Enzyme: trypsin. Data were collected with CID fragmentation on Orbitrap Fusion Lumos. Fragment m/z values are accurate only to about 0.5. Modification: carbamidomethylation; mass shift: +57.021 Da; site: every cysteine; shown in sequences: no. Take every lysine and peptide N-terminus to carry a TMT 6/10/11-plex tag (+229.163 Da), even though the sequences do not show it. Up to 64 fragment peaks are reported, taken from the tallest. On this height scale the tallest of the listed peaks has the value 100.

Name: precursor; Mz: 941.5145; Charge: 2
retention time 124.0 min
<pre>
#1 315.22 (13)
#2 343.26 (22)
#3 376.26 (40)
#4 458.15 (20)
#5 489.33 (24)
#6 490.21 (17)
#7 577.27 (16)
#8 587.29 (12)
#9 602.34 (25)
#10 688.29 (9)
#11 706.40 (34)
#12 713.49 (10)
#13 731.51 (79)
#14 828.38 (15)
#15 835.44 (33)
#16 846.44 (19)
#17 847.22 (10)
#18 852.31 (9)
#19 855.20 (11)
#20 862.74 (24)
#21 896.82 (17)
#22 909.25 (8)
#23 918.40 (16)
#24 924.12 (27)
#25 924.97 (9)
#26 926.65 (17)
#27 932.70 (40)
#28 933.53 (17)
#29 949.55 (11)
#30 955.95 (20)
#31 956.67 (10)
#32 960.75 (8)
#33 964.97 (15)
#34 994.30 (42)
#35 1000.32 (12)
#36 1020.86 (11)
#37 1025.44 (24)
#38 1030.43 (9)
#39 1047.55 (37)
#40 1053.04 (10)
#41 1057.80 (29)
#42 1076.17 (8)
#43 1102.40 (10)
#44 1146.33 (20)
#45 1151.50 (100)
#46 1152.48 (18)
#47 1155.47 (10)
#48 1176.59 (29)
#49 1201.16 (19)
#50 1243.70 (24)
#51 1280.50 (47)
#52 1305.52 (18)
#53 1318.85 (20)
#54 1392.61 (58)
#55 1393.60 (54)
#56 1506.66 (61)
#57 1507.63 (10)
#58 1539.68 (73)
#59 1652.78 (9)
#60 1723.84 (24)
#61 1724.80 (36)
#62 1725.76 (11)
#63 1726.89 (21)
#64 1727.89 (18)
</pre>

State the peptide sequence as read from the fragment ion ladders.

Precursor m/z 941.5145, charge 2+, neutral mass 1881.014 Da.

y fragments, read from the C-terminus, starting with one water and one proton (19.018):
y1 376.26: +357.24 = K(+229.16)
y2 489.33: +113.07 = L/I
y3 602.34: +113.01 = L/I
y4 731.51: +129.17 = E
y5 846.44: +114.93 = D
y6 933.53: +87.09 = S
y7 1047.55: +114.02 = N
y8 1176.59: +129.04 = E
y9 1305.52: +128.93 = E
y10 1392.61: +87.09 = S
y11 1539.68: +147.07 = F
Subtracting the last y ion from MH+: 342.34 = L/I with the terminal +229.16

b series, reading in from the N-terminus, initial value a proton (1.007):
b1 343.26: +342.25 = L/I with the terminal +229.16
b3 577.27: +234.01 = perhaps A + Y, or F + S, or H + P, or M(+15.99) + S (order unknown)
b4 706.40: +129.13 = E
b5 835.44: +129.04 = E
b6 949.55: +114.11 = N
b8 1151.50: +201.95 = perhaps A + M, or D + S, or T + T (order unknown)
b9 1280.50: +129.00 = E
b11 1506.66: +226.16 = perhaps E + P, or L/I + L/I (order unknown)
From: last b ion; to: whole peptide (MH+ - H2O); difference: 357.35 = K(+229.16)

Peptide matched to the spectrum: IFSEENSDEIIK, computed mass 1881.014 Da. The steps do not tell L from I, so the letters chosen there are not shown by the ladders.

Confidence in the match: 99%
Fragment matches: a1 (315.22) | b1 (343.26) | y1 (376.26) | y2 (489.33) | b3 (577.27) | y3 (602.34) | b4 (706.40) | y4-H2O (713.49) | y4 (731.51) | y5-H2O (828.38) | b5 (835.44) | y5 (846.44) | p-H2O++ (932.70) | y6 (933.53) | b6 (949.55) | y7 (1047.55) | b8 (1151.50) | b8 iso1 (1152.48) | y8 (1176.59) | b9 (1280.50) | y9 (1305.52) | y10 (1392.61) | b11 (1506.66) | b11 iso1 (1507.63) | y11 (1539.68)